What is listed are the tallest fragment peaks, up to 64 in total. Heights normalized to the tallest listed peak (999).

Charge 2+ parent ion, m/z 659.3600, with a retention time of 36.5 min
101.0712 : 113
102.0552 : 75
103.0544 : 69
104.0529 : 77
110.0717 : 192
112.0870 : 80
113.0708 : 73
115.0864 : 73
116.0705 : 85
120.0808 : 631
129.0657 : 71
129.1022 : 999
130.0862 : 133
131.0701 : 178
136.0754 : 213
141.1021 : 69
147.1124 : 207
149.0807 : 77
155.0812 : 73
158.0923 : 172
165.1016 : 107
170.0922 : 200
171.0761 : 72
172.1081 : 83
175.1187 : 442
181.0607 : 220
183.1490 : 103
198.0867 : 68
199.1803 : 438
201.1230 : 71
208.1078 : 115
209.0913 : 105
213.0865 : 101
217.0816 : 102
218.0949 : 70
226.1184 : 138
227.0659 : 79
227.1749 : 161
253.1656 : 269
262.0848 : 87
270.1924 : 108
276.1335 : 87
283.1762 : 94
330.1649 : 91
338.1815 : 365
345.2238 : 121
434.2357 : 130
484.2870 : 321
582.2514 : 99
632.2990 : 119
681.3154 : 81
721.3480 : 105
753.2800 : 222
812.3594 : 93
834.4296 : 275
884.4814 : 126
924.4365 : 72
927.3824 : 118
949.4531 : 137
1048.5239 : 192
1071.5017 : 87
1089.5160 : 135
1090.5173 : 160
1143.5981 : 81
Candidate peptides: {"IRVDLASETASR": "99%"}
Elemental formula: C54H96N18O20
Calculated monoisotopic mass: 1316.7048 Da
Mass error: +0.5 ppm
Matched intensity: 26%
Bonds covered: 6 of 11
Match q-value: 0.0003
Stretches of unproven order: I1-R2, A6-E8, T9-S11
Fragment assignments: y_1 at 175.1187, y_4 at 434.2357, y_7 at 721.3480, y_8 at 834.4296, y_9 at 949.4531, y_10 at 1048.5239, b_2 at 270.1924, b_4 at 484.2870, b_8 at 884.4814, b_11 at 1143.5981, y_1-NH3 at 158.0923, y_6-H2O at 632.2990, b_2-NH3 at 253.1656, Imm-E at 102.0552, Imm-R-NH3 at 112.0870

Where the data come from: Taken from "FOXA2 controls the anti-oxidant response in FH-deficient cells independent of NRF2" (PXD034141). The sample was taken from Mus musculus. Experimental condition: strain: Fh1-/- clone 1 cell line; material: cells; genotype: Fh1 knockout; time: 48 hours culture; extract: RIME immunoprecipitation, on-bead tryptic digest. Proteolysis: trypsin. Instrument: Q Exactive HF, HCD.